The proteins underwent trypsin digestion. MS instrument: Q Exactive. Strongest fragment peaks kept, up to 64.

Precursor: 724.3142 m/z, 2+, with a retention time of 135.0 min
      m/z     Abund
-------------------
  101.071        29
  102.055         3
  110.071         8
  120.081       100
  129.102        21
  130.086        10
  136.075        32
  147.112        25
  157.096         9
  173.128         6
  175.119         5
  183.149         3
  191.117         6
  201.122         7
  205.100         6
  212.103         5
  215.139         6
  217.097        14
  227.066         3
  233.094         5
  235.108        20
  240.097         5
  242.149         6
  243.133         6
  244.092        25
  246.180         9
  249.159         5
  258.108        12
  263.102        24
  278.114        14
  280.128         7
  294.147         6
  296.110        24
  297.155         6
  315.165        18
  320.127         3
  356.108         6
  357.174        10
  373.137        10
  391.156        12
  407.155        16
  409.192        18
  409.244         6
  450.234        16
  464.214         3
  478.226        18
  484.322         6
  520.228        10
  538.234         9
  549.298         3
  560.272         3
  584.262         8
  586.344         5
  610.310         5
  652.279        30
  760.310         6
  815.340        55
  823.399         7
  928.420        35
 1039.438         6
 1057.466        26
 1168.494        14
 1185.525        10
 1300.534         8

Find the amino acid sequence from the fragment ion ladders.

The uncharged mass of the precursor at m/z 724.3142 (2+) is 1446.614 Da.

Stepping through the y ions from the C-terminus, beginning from water plus a proton (19.018):
y1 147.112: +128.094 = K
y2 296.110: +148.998 = C(+45.99)
y3 409.192: +113.082 = L/I
y4 538.234: +129.042 = E
y5 652.279: +114.045 = N
y6 815.340: +163.061 = Y
y7 928.420: +113.080 = L/I
y8 1057.466: +129.046 = E
y9 1185.525: +128.059 = Q
y10 1300.534: +115.009 = D
MH+ - last y ion: 147.09 = F

The b ladder begins at 1.007 (a proton) and is read from the N-terminus:
b2 263.102: +262.095 = a gap, perhaps C(+45.99) + L/I, or D + F, or M + M
b3 391.156: +128.054 = Q
b? 1039.438: +648.282 = an unresolved gap
Between the last b ion and the whole peptide (MH+ - H2O): 390.17 = an unresolved gap

The peptide FDQELYNELC(mmts)K is the match, with a theoretical mass of 1446.616 Da. Telling L from I takes more than these masses.

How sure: 99%
What each peak is: y1 = 147.112 | y2 = 296.110 | y3 = 409.192 | y4 = 538.234 | y5 = 652.279 | y6 = 815.340 | y7 = 928.420 | y8 = 1057.466 | y9 = 1185.525 | y10 = 1300.534 | b2 = 263.102 | b3 = 391.156 | b8 = 1039.438 | y1-H2O = 129.102 | y1-NH3 = 130.086 | y4-H2O = 520.228 | y9-NH3 = 1168.494 | y9-H2O^2 = 584.262 | a2 = 235.108 | int(EL-CO) = 215.139 | int(QE-H2O) = 240.097 | int(EL) = 243.133 | int(DQ) = 244.092 | int(QE) = 258.108 | int(YN) = 278.114 | int(NEL) = 357.174 | int(DQE) = 373.137 | int(YNE) = 407.155 | Imm-Q = 101.071 | Imm-E = 102.055 | Imm-F = 120.081 | Imm-Y = 136.075